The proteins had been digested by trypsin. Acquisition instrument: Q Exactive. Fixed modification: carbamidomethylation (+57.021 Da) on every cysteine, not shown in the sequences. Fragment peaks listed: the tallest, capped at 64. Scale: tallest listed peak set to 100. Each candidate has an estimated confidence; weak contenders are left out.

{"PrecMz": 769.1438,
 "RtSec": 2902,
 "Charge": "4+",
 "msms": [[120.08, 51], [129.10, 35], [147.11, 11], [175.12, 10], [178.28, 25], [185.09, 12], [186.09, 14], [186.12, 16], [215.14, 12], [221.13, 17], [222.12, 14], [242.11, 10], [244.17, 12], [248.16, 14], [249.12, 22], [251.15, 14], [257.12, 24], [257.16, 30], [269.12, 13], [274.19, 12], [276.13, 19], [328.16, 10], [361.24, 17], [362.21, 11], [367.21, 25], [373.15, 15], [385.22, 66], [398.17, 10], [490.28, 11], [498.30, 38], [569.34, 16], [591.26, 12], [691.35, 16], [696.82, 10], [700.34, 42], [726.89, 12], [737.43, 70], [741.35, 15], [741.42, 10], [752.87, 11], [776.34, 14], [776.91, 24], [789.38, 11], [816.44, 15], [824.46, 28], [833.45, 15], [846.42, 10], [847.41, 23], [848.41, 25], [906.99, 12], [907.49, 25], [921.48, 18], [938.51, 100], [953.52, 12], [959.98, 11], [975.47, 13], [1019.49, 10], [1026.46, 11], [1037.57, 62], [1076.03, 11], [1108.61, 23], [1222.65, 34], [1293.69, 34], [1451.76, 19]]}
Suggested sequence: AGKQPSMFQNATFLTSAANAVNSPAAHLTK 99%
Modifications: none
Chemical formula: C134H213N39O42S
Theoretical neutral mass: 3072.5451 Da
Share of listed intensity explained: 80%
Bond coverage: 21 of 29
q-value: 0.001
Order not fixed by the main ion series: A1-K3, P5-M7, N10-T12, S16-A17, P24-A25
Peak identities:
  938.51 y9
  737.43 y7
  385.22 b4
  1037.57 y10
  120.08 b3-H2O²⁺
  700.34 b7
  498.30 y4
  129.10 y1-H2O
  1222.65 y12
  1293.69 y13
  257.16 b3
  824.46 y8
  848.41 b8 13C
  907.49 y18²⁺ 13C
  367.21 b4-H2O
  776.91 y16²⁺
  257.12 int AAN
  847.41 b8
  1108.61 y11
  249.12 int TF
  1451.76 y15
  276.13 int FQ
  921.48 y9-NH3
  361.24 y3
  221.13 int TF-CO
  186.12 int GK
  569.34 y5
  833.45 y17²⁺
  186.09 int NA
  248.16 y2
  251.15 int HL
  975.47 b9
  906.99 y18²⁺
  215.14 int LT
  185.09 int PS
  591.26 int PSMFQ
  362.21 int TFL
  490.28 int PAAHL
  752.87 b14-NH3²⁺
  147.11 y1
  846.42 b16-H2O²⁺
  328.16 int AANA